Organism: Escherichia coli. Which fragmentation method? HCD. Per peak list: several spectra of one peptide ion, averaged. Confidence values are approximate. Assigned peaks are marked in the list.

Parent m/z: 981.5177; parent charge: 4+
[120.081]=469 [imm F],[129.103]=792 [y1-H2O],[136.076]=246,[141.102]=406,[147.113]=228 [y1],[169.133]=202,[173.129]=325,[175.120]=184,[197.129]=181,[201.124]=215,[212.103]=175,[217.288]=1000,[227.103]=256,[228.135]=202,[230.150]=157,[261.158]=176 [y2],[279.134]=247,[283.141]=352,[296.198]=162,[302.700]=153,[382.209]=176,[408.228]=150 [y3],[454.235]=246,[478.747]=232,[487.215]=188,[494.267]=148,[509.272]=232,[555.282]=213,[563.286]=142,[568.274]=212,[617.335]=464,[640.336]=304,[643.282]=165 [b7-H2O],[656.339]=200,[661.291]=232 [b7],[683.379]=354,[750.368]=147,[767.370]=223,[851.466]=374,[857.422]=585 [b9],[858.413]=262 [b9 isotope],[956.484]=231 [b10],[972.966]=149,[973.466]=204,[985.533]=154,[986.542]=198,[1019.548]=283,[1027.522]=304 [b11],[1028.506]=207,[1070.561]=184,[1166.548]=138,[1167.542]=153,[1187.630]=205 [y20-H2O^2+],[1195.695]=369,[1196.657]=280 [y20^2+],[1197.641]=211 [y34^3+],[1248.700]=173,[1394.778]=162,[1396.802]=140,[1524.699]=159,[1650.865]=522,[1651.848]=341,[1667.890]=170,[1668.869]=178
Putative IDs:
1. FGQGEAAPVVAPAPAPAPEVQTKHFTLKSDVLFNFNK 90%
Chemical formula: C182H276N46O51
Calculated mass: 3922.0418 Da
Protein match: Outer membrane protein A (ompA, P0A910)
Residues: 191-227
Organism: Escherichia coli